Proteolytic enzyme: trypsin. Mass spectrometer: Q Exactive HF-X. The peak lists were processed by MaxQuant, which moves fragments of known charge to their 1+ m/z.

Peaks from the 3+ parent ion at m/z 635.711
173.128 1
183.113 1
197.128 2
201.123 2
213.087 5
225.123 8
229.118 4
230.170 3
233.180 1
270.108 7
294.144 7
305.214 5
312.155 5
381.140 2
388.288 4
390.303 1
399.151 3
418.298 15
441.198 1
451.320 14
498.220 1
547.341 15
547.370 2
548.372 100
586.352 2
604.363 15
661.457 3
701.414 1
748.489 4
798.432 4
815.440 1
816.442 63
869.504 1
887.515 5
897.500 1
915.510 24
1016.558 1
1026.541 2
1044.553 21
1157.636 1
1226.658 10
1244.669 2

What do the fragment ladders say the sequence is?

The precursor m/z of 635.711 at charge 3+ translates to a neutral mass of 1904.111 Da.

With water plus a proton (19.018) as the starting point, the y ladder from the C-terminus reads:
y1 451.320: +432.302 = K(+304.21)
y2 548.372: +97.052 = P
y3 661.457: +113.085 = L/I
y4 748.489: +87.032 = S
The whole peptide (MH+) lies 1156.63 above the last y ion, matching an unassigned stretch

b-ion ladder, read starting at the N-terminus, from a single proton (1.007):
b1 418.298: +417.291 = L/I with the terminal +304.21
b2 547.341: +129.043 = E
b3 604.363: +57.022 = G
b4 701.414: +97.051 = P
b5 816.442: +115.028 = D
b6 915.510: +99.068 = V
b7 1044.553: +129.043 = E
b8 1157.636: +113.083 = L/I
b9 1244.669: +87.033 = S
What remains between the final b ion and the whole peptide (MH+, less water)? 642.44 = an unassigned stretch

Sequence matched: (+304.21)-LEGPDVELSLPK(+304.21) (theoretical mass 1904.112 Da). These steps cannot tell L from I.

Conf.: almost certain, 99%
Ion assignments:
  173.13 internal LS-CO
  183.11 internal LS-H2O
  201.12 internal LS
  213.09 internal PD
  229.12 internal VE
  270.11 internal GPD
  305.21 whole tag
  312.16 internal PDV
  390.30 a1
  399.15 internal EGPD
  418.30 b1
  441.20 internal PDVE
  451.32 y1
  547.34 b2
  548.37 y2
  586.35 b3-H2O
  604.36 b3
  661.46 y3
  701.41 b4
  748.49 y4
  798.43 b5-H2O
  816.44 b5
  887.52 a6
  897.50 b6-H2O
  915.51 b6
  1016.56 a7
  1026.54 b7-H2O
  1044.55 b7
  1157.64 b8
  1226.66 b9-H2O
  1244.67 b9